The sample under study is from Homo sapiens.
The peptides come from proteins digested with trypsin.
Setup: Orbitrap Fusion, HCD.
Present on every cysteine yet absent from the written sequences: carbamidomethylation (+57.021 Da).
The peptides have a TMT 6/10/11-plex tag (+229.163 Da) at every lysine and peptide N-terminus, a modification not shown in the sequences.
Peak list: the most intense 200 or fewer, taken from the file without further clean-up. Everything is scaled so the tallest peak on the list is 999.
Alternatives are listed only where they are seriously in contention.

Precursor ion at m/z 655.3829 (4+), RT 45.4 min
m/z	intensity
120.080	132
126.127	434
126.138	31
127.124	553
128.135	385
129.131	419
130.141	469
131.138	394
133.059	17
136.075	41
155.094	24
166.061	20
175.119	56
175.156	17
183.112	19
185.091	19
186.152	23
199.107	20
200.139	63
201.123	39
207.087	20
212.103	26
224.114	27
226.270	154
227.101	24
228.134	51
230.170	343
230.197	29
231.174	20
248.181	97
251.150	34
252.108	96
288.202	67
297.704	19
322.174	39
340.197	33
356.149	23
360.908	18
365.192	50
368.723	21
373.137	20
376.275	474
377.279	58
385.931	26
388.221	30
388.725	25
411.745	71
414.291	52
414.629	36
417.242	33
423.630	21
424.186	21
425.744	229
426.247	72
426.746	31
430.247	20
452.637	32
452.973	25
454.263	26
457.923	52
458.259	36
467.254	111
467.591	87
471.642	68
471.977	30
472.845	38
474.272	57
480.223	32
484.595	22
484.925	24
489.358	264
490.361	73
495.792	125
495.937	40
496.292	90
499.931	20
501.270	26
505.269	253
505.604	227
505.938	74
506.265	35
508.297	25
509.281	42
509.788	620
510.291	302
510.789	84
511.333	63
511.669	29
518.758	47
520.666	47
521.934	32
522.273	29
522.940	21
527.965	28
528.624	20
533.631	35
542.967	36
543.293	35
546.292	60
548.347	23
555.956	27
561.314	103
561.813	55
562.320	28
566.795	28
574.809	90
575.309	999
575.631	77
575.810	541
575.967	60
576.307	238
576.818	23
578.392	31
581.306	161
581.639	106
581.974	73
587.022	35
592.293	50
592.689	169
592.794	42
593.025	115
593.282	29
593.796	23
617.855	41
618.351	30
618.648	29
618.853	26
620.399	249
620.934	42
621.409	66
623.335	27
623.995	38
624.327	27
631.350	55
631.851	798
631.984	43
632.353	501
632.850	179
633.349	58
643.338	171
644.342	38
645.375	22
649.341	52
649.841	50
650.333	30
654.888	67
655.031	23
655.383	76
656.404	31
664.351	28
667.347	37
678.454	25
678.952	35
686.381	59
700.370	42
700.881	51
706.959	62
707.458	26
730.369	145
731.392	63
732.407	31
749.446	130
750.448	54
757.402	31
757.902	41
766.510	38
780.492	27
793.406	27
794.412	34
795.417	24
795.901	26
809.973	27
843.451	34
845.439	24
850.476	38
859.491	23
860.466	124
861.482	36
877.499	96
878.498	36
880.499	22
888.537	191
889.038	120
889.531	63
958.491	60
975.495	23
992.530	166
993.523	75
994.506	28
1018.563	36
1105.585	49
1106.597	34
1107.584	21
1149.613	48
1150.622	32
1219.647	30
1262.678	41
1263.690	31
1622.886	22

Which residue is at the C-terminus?
Arginine (R)

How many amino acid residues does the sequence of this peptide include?
17 amino acid residues.

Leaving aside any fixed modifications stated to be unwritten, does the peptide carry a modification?
The answer is no.

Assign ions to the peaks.
175.119: y_1 +R, 288.202: y_2 +L, 417.242: y_3 +E, 546.292: y_4 +E, 643.338: y_5 +P, 322.174: y_5++, 730.369: y_6 +S, 843.451: y_7 +I, 958.491: y_8 +D, 472.845: b_2++ +KK, 578.392: b_4++ +PN, 385.931: b_4+++, 423.630: b_5+++ +I, 678.454: b_6++ +S, 452.637: b_6+++, 706.959: b_7++ +G, 471.642: b_7+++, 780.492: b_8++ +F, 520.666: b_8+++, 888.537: b_10++ +TD, 592.689: b_10+++, 655.383: prec++++, 120.080: Imm-F, 230.170: whole tag, 126.127: reporter, 127.124: reporter, 128.135: reporter, 129.131: reporter, 130.141: reporter, 131.138: reporter, 231.174: whole tag isotope, 452.973: b_6+++ isotope, 471.977: b_7+++ isotope, 593.025: b_10+++ isotope, 644.342: y_5 isotope, 678.952: b_6++ isotope, 707.458: b_7++ isotope, 889.038: b_10++ isotope

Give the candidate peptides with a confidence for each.
KKPNISGFTDISPEELR
How sure: 99%
Not ruled out: none